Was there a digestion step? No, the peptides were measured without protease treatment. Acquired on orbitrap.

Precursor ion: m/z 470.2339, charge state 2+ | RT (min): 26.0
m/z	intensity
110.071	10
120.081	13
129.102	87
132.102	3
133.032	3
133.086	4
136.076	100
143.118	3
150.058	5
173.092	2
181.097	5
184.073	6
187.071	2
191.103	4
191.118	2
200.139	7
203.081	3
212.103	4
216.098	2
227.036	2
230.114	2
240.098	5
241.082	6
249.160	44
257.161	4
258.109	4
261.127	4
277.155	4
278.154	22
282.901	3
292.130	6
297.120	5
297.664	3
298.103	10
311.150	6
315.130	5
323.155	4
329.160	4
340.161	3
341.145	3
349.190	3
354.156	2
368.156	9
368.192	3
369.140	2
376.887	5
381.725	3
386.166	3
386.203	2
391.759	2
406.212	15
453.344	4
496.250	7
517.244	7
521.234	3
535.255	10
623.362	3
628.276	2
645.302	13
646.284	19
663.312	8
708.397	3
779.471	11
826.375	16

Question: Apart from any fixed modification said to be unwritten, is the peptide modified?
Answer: No, nothing to report.

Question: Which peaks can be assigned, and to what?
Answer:
- y1, 150.058
- y2, 278.154
- y3, 349.190
- y4, 406.212
- y5, 535.255
- y6, 663.312
- y7, 826.375
- b2, 277.155
- y2-NH3, 261.127
- y5-H2O, 517.244
- y6-H2O, 645.302
- y6-NH3, 646.284
- y6-H2O(2+), 323.155
- a2, 249.160
- internal-EG, 187.071
- internal-AK, 200.139
- internal-QE-CO, 230.114
- internal-QE-H2O, 240.098
- internal-GAK, 257.161
- internal-QE, 258.109
- internal-YQ, 292.130
- internal-QEG-H2O, 297.120
- internal-QEG, 315.130
- internal-QEGA, 386.166
- internal-EGAK, 386.203
- immonium Y, 136.076

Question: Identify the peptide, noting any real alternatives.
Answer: LYQEGAKM
Confidence: 99%

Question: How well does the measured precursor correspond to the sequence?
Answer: The computed m/z is 470.2339; the error is therefore +0.1 ppm.